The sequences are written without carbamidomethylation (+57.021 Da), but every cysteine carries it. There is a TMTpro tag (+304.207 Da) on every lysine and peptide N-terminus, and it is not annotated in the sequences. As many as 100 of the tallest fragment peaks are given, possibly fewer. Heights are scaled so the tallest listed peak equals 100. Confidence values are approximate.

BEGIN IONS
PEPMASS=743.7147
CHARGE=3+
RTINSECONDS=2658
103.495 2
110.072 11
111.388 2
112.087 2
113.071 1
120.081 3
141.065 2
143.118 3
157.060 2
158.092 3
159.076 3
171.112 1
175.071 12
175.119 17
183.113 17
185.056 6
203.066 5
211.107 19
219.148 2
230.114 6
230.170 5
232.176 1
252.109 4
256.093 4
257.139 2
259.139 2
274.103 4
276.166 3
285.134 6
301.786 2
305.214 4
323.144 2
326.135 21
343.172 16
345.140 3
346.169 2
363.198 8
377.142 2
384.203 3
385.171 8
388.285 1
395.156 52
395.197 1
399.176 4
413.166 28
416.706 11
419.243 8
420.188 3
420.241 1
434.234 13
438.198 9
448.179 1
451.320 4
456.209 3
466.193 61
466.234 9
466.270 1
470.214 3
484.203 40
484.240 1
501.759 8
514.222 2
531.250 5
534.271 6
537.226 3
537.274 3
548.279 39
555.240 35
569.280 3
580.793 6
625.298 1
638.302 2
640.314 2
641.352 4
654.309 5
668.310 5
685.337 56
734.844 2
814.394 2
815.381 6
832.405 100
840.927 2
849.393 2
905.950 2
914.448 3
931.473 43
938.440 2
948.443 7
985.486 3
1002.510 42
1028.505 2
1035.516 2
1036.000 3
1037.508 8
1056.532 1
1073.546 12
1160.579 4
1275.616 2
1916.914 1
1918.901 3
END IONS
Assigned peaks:
112.087 R-NH3 immonium
158.092 y1-NH3
175.119 y1
305.214 whole tag
419.243 y3
534.271 y4
641.352 b6 2+
840.927 y12 2+
849.393 b5
905.950 b11 2+
948.443 y8
Leading candidate: EDGNEKPTTDDLMR
P(correct): 0.90
PTMs: only the fixed ones
Formula: C80[13C]14H155N21[15N]4O34S
Mass error: -0.8 ppm
Bonds covered: 6 of 13
Measured neutral mass: 2228.122 Da

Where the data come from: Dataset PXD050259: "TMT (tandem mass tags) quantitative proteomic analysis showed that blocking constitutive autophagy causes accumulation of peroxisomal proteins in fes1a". Source organism: Arabidopsis thaliana. The sample: material: seedlings; medium: MS solid medium. The proteins were cleaved with trypsin. These are HCD spectra acquired on Q Exactive HF.